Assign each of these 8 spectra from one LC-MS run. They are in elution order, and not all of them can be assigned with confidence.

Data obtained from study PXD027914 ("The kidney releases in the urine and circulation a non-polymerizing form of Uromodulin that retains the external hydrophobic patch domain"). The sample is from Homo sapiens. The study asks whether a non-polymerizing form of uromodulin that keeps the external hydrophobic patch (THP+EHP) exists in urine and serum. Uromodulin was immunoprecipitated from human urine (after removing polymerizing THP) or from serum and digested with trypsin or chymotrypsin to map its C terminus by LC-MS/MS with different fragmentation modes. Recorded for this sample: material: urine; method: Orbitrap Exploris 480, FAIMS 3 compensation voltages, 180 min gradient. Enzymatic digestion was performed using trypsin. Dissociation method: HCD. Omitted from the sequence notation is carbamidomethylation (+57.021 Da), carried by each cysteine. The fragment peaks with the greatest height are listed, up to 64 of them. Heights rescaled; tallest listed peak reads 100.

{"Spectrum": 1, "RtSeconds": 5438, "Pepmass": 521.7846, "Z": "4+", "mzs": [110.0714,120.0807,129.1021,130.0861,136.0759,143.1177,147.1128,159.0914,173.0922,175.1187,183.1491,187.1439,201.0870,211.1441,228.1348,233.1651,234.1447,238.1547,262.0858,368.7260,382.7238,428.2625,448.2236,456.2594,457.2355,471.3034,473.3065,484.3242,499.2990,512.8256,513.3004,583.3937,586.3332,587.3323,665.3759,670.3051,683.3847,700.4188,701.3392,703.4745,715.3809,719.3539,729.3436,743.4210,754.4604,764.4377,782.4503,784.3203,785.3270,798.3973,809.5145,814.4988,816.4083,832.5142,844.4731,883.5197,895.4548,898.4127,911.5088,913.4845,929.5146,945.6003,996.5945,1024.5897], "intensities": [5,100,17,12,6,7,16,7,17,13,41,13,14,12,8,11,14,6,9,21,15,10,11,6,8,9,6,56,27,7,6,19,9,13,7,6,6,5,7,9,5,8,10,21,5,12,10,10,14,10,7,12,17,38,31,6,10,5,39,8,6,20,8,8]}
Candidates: unassigned

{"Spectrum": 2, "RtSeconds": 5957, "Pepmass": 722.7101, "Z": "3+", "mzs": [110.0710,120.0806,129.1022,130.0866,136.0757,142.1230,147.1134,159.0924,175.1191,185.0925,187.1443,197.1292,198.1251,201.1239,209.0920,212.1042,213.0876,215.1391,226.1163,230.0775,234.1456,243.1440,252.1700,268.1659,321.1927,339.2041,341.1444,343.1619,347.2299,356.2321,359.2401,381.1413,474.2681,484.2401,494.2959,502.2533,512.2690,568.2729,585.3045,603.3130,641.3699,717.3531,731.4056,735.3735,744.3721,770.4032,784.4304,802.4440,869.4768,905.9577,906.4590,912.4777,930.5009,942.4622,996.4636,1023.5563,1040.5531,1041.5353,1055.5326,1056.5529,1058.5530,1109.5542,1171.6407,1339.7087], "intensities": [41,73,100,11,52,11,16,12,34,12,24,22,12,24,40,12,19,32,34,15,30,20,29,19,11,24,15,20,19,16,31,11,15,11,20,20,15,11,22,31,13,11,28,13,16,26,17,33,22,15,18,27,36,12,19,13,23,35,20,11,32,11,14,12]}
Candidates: unidentified

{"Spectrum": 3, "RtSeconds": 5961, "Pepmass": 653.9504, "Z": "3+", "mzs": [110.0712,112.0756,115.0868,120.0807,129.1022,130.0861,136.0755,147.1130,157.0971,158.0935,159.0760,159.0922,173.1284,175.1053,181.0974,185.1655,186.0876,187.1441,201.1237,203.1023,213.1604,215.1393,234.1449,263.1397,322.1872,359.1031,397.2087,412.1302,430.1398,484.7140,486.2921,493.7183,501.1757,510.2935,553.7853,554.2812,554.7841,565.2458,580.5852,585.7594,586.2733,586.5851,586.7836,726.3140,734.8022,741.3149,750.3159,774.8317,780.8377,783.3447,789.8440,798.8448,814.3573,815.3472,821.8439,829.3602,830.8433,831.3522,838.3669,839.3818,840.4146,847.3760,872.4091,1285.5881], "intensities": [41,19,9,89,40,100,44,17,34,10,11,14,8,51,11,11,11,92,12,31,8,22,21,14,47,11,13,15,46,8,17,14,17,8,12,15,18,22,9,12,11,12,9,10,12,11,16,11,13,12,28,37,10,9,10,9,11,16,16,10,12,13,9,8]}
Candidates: {"TTPPM(+15.99)LDSDGSFFLYSK with a calcium ion in place of two protons (+37.947 Da); the site is not settled": "35%", "other": "65%"}
Matched peaks: {"imm(F)": 120.0807, "y1-H2O": 129.1022, "y1-NH3": 130.0861, "imm(Y)": 136.0755, "y1": 147.1130, "a2": 175.1053, "b2": 203.1023, "y2": 234.1449, "b4": 397.2087, "y4": 510.2935, "y15 3+": 586.5851, "y14-CH4SO 2+": 798.8448, "y14-H2O 2+": 821.8439, "y14 2+": 830.8433, "y14 2+ isotope": 831.3522}

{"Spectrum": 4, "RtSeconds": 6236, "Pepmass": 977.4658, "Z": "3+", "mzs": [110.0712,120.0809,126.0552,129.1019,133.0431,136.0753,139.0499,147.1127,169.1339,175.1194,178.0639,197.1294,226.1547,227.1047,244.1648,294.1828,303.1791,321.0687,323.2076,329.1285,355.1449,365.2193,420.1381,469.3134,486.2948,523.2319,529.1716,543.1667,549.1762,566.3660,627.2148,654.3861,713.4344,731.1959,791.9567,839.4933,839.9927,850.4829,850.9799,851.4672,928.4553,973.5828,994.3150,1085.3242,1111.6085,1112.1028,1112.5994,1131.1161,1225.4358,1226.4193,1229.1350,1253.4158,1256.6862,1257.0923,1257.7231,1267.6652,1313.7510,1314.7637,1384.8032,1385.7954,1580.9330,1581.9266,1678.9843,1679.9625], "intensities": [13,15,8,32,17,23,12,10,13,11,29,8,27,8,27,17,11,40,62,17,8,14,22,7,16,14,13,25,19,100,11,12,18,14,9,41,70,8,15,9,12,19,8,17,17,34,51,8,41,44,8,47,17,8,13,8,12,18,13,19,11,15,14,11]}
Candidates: {"CCVECPPCPAPPVAGPSVFLFPPKPK with a sodium ion in place of a proton (+21.982 Da) (unlocalised)": "90%"}
Matched peaks: {"imm(F)": 120.0809, "y1-H2O": 129.1019, "a1": 133.0431, "y1": 147.1127, "y2-H2O": 226.1547, "y2": 244.1648, "int(PPV)": 294.1828, "b2": 321.0687, "int(PPK)": 323.2076, "int(CPA)": 329.1285, "int(CPP)": 355.1449, "int(APPV)": 365.2193, "b3": 420.1381, "y4": 469.3134, "int(PPCPA)": 523.2319, "y5": 566.3660, "y6": 713.4344, "b5": 731.1959, "y16 2+": 839.4933, "y16 2+ isotope": 839.9927, "y8": 973.5828, "b8": 1085.3242, "b10": 1253.4158, "y12": 1313.7510, "y12 isotope": 1314.7637, "y13": 1384.8032, "y13 isotope": 1385.7954, "y15": 1580.9330, "y15 isotope": 1581.9266}

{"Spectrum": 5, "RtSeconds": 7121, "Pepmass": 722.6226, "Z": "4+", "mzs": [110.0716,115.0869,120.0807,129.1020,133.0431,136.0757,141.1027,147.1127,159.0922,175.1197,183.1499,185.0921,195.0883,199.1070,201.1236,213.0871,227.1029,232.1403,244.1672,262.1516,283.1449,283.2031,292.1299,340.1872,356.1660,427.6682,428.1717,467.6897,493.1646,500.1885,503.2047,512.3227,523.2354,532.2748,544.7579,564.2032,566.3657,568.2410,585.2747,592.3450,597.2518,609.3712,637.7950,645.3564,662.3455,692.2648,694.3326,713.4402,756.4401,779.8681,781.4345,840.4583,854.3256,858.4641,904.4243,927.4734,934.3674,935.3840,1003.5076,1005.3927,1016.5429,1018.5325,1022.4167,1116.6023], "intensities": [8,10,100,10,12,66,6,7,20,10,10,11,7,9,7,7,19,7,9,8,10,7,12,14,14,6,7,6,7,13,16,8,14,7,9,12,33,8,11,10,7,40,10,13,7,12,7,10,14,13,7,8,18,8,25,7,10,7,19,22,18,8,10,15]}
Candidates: {"THTCPPCPAPELLGGPSVFLFPPK(+43.01)PK": "40%", "other": "60%"}
Matched peaks: {"imm(H)": 110.0716, "imm(F)": 120.0807, "y1-H2O": 129.1020, "imm(C(cam))": 133.0431, "y1": 147.1127, "y2": 244.1672, "int(PEL)": 340.1872, "b7 2+": 427.6682, "b7 2+ isotope": 428.1717, "b4": 500.1885, "y4": 512.3227, "int(PPCPA)": 523.2354, "y5-NH3": 592.3450, "b5": 597.2518, "y5": 609.3712, "y6": 756.4401, "b7": 854.3256, "b9": 1022.4167}

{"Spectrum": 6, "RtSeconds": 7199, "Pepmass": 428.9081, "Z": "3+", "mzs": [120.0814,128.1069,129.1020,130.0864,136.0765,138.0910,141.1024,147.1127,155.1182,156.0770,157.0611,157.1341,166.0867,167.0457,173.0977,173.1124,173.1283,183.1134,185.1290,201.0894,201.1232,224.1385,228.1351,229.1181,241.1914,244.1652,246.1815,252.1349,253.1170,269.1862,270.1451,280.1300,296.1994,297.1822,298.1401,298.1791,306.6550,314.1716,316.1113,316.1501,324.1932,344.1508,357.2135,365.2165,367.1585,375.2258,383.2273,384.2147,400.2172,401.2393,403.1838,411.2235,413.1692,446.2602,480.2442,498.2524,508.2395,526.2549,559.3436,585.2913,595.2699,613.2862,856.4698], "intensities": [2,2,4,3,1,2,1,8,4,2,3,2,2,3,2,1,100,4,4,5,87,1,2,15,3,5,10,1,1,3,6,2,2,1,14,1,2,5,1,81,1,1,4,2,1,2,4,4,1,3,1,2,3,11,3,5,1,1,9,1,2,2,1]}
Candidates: {"SLD(-18.01)LDSIIAEVK": "40%", "SLDLD(-18.01)SIIAEVK": "35%", "S(-18.01)LDLDSIIAEVK": "5%", "other": "20%"}
Same sequence; the site is what is uncertain.
Matched peaks (best match): {"y1-H2O": 129.1020, "y1-NH3": 130.0864, "y1": 147.1127, "int(IA-CO)": 157.1341, "a2": 173.1283, "b2-H2O": 183.1134, "int(IA)": 185.1290, "b2": 201.1232, "int(LD)": 229.1181, "y2": 246.1815, "a3": 270.1451, "b3-H2O": 280.1300, "b3": 298.1401, "int(IAE)": 314.1716, "int(LDS)": 316.1501, "int(LD(-18.01)L)": 324.1932, "y3-H2O": 357.2135, "y3": 375.2258, "a4": 383.2273, "b4": 411.2235, "int(D(-18.01)LDS)": 413.1692, "y4": 446.2602, "a5": 498.2524, "b5-H2O": 508.2395, "b5": 526.2549, "y5": 559.3436, "a6": 585.2913, "b6-H2O": 595.2699, "b6": 613.2862, "y8-H2O": 856.4698}

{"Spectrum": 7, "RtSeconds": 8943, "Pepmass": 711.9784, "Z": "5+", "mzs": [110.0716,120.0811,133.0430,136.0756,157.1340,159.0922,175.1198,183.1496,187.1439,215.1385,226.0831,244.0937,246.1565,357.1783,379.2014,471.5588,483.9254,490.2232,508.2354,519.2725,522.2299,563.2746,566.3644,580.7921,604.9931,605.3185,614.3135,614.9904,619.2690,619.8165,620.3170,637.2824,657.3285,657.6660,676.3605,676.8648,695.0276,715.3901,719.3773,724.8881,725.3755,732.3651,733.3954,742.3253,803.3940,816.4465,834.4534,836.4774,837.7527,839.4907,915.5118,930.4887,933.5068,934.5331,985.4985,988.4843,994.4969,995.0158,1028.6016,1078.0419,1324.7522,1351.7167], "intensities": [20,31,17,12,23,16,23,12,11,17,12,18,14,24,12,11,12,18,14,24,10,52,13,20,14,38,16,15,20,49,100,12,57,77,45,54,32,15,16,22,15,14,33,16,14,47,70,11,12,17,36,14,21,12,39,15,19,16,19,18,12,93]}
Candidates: unassigned

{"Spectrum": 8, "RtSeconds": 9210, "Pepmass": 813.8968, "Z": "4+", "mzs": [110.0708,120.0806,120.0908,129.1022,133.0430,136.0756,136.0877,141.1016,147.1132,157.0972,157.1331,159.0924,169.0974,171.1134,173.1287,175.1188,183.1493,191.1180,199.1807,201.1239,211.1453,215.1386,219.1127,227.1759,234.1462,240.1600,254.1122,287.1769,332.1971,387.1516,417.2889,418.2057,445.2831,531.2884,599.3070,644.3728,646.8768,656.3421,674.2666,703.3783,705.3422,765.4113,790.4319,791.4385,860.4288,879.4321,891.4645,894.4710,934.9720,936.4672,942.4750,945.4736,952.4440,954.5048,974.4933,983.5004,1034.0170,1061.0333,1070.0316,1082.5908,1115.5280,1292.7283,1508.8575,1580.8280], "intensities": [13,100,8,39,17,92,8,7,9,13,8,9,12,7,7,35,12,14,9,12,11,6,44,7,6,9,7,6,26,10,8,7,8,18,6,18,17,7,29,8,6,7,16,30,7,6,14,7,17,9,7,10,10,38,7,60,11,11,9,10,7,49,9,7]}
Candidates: {"FALLMTN(+0.98)CYATPSSN(+0.98)ATDPLKYFIIQDR": "60%", "FALLMTNCYATPSSN(+0.98)ATDPLKYFIIQDR picked at isotope +1": "25%", "other": "15%"}
Either deamidation, or the instrument picked a heavier isotope.
Matched peaks (best match): {"imm(F)": 120.0806, "imm(C(cam))": 133.0430, "imm(Y)": 136.0756, "y1": 175.1188, "int(PL-CO)": 183.1493, "a2": 191.1180, "int(LL-CO)": 199.1807, "int(PL)": 211.1453, "b2": 219.1127, "int(LL)": 227.1759, "b3": 332.1971, "int(PSSN(+0.98))": 387.1516, "a4": 417.2889, "y3": 418.2057, "b4": 445.2831, "y4": 531.2884, "y5": 644.3728, "y10 2+": 646.8768, "y13 2+": 790.4319, "y6": 791.4385, "y15 2+": 891.4645, "y16 2+": 934.9720, "b8": 952.4440, "y7": 954.5048, "y17-H2O 2+": 974.4933, "y17 2+": 983.5004, "y18 2+": 1034.0170, "y19-NH3 2+": 1061.0333, "y8": 1082.5908, "y10": 1292.7283}